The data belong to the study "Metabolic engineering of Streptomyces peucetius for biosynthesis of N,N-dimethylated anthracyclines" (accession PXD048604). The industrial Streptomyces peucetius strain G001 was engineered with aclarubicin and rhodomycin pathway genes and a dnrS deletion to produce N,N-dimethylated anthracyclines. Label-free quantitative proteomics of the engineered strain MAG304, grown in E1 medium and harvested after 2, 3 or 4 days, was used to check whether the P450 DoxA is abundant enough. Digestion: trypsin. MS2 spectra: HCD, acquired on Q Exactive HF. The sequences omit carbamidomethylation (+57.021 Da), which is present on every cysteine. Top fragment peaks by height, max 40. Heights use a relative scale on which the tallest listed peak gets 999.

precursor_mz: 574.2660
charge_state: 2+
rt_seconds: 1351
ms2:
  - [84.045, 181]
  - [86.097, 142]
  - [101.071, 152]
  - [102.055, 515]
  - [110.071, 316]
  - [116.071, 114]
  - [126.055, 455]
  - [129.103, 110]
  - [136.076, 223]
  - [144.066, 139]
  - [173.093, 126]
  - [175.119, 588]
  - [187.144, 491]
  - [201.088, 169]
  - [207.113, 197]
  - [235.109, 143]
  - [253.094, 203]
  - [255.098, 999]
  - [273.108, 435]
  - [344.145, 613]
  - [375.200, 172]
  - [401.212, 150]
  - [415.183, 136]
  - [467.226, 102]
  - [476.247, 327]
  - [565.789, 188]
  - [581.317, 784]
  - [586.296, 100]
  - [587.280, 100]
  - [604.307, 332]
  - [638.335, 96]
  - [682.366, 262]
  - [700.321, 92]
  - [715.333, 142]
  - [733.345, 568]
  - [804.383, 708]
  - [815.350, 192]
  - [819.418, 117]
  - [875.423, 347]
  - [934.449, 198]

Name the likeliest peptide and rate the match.
(ac)-TEAAEQTAER, probability 99%

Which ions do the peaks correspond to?
255.098: b2-H2O | 804.383: y7 | 344.145: b3 | 175.119: y1 | 733.345: y6 | 102.055: imm(E) | 273.108: b2 | 875.423: y8 | 604.307: y5 | 476.247: y4 | 84.045: imm(E-H2O) | 375.200: y3 | 201.088: internal EA | 101.071: imm(Q) | 715.333: y6-H2O | 144.066: b1 | 415.183: b4 | 173.093: internal TA | 116.071: a1 | 587.280: y5-NH3 | 586.296: y5-H2O

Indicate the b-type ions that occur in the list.
b1, b2, b3 and b4.

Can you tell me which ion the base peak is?
That's b2-H2O at m/z 255.098, in other words the first 2 residues (TE), charge 1+ after loss of water.